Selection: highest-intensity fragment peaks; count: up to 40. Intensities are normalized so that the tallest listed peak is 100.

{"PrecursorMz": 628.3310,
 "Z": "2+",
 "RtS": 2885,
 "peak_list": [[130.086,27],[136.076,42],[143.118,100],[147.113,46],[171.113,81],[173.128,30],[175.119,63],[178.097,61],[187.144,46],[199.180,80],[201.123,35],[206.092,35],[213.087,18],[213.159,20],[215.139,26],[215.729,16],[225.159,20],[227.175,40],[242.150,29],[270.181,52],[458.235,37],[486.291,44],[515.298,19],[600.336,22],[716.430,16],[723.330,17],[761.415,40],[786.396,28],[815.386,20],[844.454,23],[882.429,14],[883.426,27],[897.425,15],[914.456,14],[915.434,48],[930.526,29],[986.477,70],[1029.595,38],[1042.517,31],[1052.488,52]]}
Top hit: GLVAEGENPLEK
Assignment confidence: very high, 99%
PTMs: none | Chemical formula: C54H90N14O20 | Mass error: +1.5 ppm | Backbone bonds with an ion: 7 of 11 | Measured neutral mass: 1254.647 Da
Peak assignments: 147.11 y1, 486.29 y4, 600.34 y5, 786.40 y7, 915.43 y8, 986.48 y9, 171.11 b2, 270.18 b3, 130.09 y1-NH3, 897.43 y8-H2O, 143.12 a2

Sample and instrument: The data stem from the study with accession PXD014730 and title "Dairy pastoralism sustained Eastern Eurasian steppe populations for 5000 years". Conditions of this sample: organism: Homo sapiens (ancient); material: dental calculus; extract: demineralized, SP3 protein extraction. Cleaved with trypsin. Instrument: Q Exactive.